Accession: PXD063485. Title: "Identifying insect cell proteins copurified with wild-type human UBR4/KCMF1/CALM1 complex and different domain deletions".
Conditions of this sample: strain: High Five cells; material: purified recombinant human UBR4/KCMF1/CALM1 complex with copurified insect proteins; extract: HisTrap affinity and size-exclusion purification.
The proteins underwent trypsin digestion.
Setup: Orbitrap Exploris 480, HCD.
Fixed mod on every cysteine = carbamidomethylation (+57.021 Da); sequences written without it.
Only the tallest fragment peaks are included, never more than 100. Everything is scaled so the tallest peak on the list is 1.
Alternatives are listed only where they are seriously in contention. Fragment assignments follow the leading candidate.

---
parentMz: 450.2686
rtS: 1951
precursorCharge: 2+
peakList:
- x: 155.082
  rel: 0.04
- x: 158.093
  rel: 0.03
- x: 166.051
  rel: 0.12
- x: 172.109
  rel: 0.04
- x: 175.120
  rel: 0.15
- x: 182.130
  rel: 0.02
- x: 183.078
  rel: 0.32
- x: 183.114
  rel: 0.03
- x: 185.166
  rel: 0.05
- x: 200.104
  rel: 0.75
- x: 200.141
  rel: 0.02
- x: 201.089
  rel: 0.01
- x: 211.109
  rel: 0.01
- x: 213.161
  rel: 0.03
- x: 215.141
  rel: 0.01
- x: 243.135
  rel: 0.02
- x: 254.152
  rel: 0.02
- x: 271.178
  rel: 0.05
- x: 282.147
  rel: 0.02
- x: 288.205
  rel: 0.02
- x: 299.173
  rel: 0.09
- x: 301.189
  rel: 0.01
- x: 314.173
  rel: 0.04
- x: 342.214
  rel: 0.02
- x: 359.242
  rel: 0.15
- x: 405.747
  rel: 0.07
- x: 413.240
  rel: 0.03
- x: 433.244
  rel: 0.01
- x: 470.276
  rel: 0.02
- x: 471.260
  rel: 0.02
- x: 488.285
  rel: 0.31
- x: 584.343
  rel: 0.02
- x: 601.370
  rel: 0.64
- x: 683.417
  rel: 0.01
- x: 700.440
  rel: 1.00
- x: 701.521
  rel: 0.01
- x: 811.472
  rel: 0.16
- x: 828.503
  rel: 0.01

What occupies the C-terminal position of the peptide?
R, arginine.

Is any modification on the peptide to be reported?
No.

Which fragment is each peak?
175.120 = y1 | 288.205 = y2 | 359.242 = y3 | 488.285 = y4 | 601.370 = y5 | 301.189 = y5 2+ | 700.440 = y6 | 828.503 = y7 | 200.104 = b2 | 299.173 = b3 | 158.093 = y1-NH3 | 342.214 = y3-NH3 | 470.276 = y4-H2O | 471.260 = y4-NH3 | 584.343 = y5-NH3 | 683.417 = y6-NH3 | 811.472 = y7-NH3 | 405.747 = y7-H2O 2+ | 183.078 = b2-NH3 | 282.147 = b3-NH3 | 172.109 = a2 | 271.178 = a3 | 185.166 = internal VI-CO | 201.089 = internal EA | 213.161 = internal VI | 215.141 = internal IE-CO | 243.135 = internal IE | 314.173 = internal IEA | 413.240 = internal VIEA

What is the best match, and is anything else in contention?
* AQVIEALR, almost certain, 99%

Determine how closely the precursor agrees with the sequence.
The error is -1.1 ppm, given a calculated m/z of 450.2691.

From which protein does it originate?
Large ribosomal subunit protein uL16 (LOC113504531, A0A7E5WQP8), residues 146 to 153.